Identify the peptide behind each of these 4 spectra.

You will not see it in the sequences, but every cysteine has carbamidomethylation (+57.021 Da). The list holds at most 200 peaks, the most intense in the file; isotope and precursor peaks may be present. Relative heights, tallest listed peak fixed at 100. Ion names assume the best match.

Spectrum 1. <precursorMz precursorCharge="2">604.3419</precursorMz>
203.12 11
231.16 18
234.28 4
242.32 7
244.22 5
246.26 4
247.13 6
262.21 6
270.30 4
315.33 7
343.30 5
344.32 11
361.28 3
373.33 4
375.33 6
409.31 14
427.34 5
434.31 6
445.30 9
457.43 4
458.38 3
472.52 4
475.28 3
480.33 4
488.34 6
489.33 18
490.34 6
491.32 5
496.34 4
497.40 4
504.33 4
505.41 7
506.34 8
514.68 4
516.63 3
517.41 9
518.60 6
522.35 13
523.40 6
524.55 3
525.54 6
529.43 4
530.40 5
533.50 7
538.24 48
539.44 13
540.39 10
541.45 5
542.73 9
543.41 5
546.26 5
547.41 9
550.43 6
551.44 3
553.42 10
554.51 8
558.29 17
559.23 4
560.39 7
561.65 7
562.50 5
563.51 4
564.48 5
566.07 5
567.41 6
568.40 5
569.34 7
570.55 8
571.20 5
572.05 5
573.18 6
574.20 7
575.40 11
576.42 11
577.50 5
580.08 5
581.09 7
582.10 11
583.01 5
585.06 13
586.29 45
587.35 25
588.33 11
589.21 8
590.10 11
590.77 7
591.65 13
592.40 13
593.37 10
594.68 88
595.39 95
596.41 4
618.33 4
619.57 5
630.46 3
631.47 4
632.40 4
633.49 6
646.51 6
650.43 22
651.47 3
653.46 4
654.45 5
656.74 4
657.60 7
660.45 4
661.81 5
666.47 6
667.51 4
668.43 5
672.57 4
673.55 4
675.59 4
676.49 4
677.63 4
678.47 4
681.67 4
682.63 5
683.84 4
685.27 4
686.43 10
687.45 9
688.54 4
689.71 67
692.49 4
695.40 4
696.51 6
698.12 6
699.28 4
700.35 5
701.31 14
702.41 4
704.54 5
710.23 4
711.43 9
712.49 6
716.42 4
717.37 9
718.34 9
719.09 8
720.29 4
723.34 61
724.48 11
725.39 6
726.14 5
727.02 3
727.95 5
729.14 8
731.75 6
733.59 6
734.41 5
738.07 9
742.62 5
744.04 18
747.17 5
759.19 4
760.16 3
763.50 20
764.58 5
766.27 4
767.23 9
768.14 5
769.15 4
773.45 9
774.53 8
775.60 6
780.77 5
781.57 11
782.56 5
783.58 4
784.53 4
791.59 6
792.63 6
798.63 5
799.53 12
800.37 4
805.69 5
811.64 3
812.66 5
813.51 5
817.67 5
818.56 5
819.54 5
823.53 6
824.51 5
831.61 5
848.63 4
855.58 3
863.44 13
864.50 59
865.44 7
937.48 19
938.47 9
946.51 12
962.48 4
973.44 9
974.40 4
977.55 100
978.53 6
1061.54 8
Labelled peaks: y2 +DK (262.21), y3 +F (409.31), y4 +L (522.35), y5 +Q (650.43), y6 +L (763.50), y7 +T (864.50), y8 +I (977.55), y8++ (489.33), b2 +VM (231.16), b3 +I (344.32), b4 +T (445.30), b5 +L (558.29), b6 +Q (686.43), b7 +L (799.53), b8 +F (946.51), b6-H2O (668.43), b7-H2O (781.57), a2 (203.12), precursor-H2O++ (595.39), y4 13C (523.40), b5 13C (559.23), y5 13C (651.47), y6 13C (764.58), b7 13C (800.37), y7 13C (865.44), y8 13C (978.53)
Rank 1: VMITLQLFDK, probability 0.99
Modified residues: none
Precursor error: +0.8 ppm
Intensity explained: 27%

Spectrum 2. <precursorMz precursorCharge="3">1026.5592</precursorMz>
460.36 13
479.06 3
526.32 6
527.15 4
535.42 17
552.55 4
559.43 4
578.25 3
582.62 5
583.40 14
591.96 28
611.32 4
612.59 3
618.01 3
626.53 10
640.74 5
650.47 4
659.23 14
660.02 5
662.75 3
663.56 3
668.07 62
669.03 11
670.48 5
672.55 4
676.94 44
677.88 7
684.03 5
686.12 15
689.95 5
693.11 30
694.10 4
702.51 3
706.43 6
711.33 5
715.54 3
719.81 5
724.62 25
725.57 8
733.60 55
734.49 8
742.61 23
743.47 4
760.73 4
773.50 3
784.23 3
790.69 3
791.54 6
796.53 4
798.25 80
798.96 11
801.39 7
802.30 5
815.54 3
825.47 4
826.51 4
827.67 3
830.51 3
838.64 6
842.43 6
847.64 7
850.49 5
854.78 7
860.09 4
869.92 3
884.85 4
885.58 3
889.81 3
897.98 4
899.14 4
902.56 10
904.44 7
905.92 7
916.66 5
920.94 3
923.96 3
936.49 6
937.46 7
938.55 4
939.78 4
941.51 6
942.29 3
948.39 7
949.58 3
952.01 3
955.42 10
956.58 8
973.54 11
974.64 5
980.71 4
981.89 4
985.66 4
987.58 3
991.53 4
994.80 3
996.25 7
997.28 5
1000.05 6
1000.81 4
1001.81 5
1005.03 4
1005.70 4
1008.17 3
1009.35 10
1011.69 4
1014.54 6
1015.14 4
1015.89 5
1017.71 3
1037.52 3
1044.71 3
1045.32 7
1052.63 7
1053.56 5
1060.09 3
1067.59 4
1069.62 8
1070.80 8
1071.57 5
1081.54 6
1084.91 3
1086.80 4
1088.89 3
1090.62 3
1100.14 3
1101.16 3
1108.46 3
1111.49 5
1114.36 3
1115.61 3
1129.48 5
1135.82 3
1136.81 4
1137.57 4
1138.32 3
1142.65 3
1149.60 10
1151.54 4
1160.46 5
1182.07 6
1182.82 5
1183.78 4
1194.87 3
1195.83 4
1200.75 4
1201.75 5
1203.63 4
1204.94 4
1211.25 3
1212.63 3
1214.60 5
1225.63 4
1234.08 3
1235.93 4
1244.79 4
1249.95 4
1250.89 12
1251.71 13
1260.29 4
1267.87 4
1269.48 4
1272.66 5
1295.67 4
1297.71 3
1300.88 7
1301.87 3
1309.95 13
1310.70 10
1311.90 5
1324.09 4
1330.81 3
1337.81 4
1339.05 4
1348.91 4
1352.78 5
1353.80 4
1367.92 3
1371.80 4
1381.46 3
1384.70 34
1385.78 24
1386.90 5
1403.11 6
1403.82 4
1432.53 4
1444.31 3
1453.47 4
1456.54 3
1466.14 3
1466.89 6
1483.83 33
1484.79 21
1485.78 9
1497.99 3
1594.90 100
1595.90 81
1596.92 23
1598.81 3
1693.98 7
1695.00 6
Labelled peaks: y4 (460.36), y5 +V (559.43), y8 +TEL (902.56), y9 +A (973.54), y11 +NL (1200.75), y13 +PS (1384.70), y13++ (693.11), y15 +PL (1594.90), y15++ (798.25), b6 (711.33), b7 +M (842.43), b8 +I (955.42), b9++ +N (535.42), b10++ +I (591.96), b12++ +ST (686.12), b13 +I (1483.83), b13++ (742.61), b15 +PL (1693.98), b24++ (1309.95), b13-H2O++ (733.60), b9 or y10-NH3 (1069.62), y9 13C (974.64), y13 13C (1385.78), b13 13C (1484.79), y15 13C (1595.90), b15 13C (1695.00)
Rank 1: QLDRPTMINISTIPLPSNLATELVGEVR, probability 0.99
Modified residues: none
Precursor error: -1.1 ppm
Intensity explained: 40%

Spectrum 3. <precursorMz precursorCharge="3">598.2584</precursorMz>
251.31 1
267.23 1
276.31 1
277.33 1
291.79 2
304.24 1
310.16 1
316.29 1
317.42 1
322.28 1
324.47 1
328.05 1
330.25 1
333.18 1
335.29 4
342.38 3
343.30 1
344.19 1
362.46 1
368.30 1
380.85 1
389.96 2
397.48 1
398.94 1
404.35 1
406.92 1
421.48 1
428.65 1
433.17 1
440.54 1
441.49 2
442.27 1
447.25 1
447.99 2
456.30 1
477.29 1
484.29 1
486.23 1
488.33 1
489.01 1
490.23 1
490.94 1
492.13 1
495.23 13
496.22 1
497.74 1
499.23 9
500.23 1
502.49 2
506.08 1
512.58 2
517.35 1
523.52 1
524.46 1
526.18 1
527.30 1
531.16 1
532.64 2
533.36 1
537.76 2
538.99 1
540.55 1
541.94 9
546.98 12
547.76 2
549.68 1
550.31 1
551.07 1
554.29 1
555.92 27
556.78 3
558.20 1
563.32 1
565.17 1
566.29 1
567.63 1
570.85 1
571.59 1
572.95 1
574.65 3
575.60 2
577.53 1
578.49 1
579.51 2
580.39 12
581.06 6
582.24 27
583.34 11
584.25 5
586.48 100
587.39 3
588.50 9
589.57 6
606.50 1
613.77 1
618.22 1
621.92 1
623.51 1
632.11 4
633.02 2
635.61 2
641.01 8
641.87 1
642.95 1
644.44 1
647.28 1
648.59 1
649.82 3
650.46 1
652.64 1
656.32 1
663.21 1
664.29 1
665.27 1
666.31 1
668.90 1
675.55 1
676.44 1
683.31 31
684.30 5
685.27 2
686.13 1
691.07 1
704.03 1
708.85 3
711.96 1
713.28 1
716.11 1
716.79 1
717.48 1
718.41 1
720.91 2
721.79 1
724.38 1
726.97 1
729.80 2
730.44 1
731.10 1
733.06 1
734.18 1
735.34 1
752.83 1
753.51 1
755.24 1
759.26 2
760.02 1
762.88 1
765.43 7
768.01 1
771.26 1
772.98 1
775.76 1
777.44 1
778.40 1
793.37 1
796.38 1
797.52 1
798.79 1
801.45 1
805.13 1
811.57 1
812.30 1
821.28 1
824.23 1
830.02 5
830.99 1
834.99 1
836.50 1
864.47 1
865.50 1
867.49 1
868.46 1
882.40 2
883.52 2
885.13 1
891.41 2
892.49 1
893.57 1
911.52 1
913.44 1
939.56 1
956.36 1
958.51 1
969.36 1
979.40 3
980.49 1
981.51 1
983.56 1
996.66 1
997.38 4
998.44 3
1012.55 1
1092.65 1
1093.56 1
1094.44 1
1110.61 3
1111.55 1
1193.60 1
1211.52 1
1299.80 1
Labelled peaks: y2 +CR (335.29), y3 +C (495.23), y4 +S (582.24), y4++ (291.79), y5 +T (683.31), b8 (882.40), b9 +D (997.38), b9++ (499.23), b10 +L (1110.61), b10++ (555.92), b12++ +TS (649.82), b13++ +C (729.80), b9-H2O (979.40), b10-H2O++ (546.98), b12-H2O++ (641.01), y3 13C (496.22), y4 13C (583.34), y5 13C (684.30), b9-H2O 13C (980.49), b9 13C (998.44)
Rank 1: ENTHISAEDLTSCCR, probability 0.99
Modified residues: only the fixed ones
Precursor error: +1.0 ppm
Intensity explained: 35%

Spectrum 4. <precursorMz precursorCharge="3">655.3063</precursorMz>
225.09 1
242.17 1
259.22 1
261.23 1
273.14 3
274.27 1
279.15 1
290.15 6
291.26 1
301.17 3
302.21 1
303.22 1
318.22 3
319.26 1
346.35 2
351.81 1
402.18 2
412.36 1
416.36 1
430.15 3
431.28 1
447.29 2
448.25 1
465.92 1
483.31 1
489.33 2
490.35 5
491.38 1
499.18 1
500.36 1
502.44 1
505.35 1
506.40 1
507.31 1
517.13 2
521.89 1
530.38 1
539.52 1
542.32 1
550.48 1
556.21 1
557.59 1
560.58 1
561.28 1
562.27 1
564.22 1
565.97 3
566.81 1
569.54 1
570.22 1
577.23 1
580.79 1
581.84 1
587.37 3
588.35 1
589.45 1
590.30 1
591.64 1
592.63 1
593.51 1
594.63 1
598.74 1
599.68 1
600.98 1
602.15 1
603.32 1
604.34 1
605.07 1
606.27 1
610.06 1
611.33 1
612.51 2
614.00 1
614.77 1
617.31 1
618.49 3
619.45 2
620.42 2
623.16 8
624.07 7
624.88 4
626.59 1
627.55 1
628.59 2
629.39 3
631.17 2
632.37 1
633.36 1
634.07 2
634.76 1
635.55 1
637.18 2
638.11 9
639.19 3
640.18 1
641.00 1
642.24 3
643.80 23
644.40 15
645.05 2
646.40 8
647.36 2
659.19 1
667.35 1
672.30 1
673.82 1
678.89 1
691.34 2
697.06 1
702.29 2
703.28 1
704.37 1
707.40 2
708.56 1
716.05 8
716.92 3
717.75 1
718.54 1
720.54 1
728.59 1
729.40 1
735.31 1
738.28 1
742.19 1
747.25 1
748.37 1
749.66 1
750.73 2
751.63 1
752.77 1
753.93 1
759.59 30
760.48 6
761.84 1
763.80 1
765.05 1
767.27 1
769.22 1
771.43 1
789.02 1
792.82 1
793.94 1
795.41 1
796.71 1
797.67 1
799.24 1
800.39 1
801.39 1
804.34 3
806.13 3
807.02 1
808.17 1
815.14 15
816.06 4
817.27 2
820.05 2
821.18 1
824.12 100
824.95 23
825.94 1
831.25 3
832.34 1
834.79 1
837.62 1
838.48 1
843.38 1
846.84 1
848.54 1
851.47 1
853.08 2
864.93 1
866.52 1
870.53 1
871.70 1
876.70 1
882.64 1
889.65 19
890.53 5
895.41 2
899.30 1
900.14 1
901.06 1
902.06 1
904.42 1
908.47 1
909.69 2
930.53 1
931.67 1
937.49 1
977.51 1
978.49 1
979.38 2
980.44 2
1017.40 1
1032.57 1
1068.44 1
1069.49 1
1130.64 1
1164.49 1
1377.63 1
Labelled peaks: y5 (587.37), y10++ (565.97), y13++ +NAD (716.05), y14++ +S (759.59), y15++ +E (824.12), y16++ +M (889.65), b2 +WM (318.22), b16++ (909.69), y15-H2O++ (815.14), b5-NH3 (631.17), a2 (290.15), y5 13C (588.35), b5-NH3 13C (632.37)
Rank 1: WMESNADAEVEDLKAQK, probability 0.99
Modified residues: none
Precursor error: -1.1 ppm
Intensity explained: 39%

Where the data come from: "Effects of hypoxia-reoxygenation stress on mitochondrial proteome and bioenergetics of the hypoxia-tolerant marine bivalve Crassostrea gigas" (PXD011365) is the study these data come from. The sample was prepared from Magallana gigas. Sample details: material: gill mitochondria; extract: phosphoprotein-enriched mitochondrial proteins. The sample was digested using trypsin. Expect fragment mass errors of up to 0.5 m/z.